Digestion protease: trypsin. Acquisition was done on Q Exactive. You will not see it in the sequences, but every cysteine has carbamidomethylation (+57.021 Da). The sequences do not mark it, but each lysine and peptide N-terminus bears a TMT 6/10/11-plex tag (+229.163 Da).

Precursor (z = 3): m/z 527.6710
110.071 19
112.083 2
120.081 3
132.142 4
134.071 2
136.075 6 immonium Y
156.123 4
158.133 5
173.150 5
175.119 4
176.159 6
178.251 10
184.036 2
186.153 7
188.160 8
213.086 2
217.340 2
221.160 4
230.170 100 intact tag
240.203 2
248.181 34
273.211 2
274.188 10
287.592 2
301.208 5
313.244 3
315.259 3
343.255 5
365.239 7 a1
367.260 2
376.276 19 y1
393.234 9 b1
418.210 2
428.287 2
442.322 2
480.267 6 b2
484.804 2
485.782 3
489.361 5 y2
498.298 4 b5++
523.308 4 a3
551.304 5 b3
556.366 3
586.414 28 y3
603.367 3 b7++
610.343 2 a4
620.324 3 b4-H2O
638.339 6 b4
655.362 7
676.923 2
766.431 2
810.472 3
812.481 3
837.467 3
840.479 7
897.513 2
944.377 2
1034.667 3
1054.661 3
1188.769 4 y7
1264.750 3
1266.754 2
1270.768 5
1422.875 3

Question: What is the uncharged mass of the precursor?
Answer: In daltons, 1579.991, from (m/z − 1.00728) × 3.

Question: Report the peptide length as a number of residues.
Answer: 8 residues.

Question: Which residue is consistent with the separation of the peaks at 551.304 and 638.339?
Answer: The spacing of 87.035 matches serine (S), whose residue mass is 87.032.

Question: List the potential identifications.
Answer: YSASKPLK (very strong, 99%)

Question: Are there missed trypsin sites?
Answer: Missed sites: 0.

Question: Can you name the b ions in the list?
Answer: b1, b2, b3, b4, b5 and b7.